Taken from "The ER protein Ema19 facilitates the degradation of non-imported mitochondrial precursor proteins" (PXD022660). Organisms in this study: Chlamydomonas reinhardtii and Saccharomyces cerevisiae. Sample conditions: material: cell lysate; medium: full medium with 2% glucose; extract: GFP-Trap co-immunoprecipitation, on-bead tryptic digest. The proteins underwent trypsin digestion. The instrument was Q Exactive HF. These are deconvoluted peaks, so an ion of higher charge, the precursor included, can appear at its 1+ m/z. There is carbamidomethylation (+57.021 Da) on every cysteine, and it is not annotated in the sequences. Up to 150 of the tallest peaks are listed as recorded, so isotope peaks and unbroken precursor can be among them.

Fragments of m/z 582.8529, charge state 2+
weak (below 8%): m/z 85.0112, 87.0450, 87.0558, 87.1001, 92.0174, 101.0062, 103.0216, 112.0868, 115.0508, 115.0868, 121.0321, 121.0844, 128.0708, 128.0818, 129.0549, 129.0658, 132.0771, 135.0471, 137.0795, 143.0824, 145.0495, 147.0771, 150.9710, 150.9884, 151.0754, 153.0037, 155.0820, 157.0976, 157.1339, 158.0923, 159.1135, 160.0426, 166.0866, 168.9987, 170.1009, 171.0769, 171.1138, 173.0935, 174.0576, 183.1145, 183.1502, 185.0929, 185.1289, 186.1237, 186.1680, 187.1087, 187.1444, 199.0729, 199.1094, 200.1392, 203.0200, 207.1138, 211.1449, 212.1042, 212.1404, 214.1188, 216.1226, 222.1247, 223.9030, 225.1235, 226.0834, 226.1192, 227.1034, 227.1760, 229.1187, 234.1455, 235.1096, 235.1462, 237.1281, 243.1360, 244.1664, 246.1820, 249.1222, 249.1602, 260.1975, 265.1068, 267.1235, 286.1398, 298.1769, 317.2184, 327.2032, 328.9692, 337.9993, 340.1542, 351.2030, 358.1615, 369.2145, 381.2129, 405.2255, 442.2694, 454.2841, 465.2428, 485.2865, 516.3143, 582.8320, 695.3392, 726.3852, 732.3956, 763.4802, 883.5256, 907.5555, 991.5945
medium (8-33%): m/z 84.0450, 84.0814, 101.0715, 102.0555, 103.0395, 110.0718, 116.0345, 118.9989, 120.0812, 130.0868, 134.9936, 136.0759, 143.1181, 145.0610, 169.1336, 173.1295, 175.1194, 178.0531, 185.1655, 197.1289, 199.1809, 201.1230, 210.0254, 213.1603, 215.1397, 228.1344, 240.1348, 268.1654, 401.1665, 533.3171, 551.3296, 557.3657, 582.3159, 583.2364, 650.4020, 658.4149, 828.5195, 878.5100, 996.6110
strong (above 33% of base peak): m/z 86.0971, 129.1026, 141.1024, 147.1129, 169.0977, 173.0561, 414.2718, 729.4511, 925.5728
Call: APAPVATPSLLK
Confidence: almost certain
Modified residues: none; Error: -0.1 ppm; Intensity explained: 40%; Backbone bonds with an ion: 8 of 11; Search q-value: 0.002; Protein: Bifunctional purine biosynthetic protein ADE5,7 (ADE57, P07244); Species: Saccharomyces cerevisiae; Neutral mass: 1163.691 Da; Order not shown by the fragments: A1-P2, P8-L10
Peaks accounted for: y1 +K = 147.1129, y2 +L = 260.1975, y5 +PSL = 557.3657, y6 +T = 658.4149, y7 +A = 729.4511, y8 +V = 828.5195, y9 +P = 925.5728, y10 +A = 996.6110, b2 +AP = 169.0977, b3 +A = 240.1348, y1-H2O = 129.1026, y1-NH3 = 130.0868, y9-H2O = 907.5555, y9-H2O²⁺ = 454.2841, b3-H2O = 222.1247, a2 = 141.1024, a3 = 212.1404, internal APV = 268.1654, internal TPS = 286.1398, internal PSL = 298.1769, internal PVAT = 369.2145, K-NH3 immonium = 84.0814, L/I immonium = 86.0971, L/I immonium 13C = 87.1001, b2 13C = 170.1009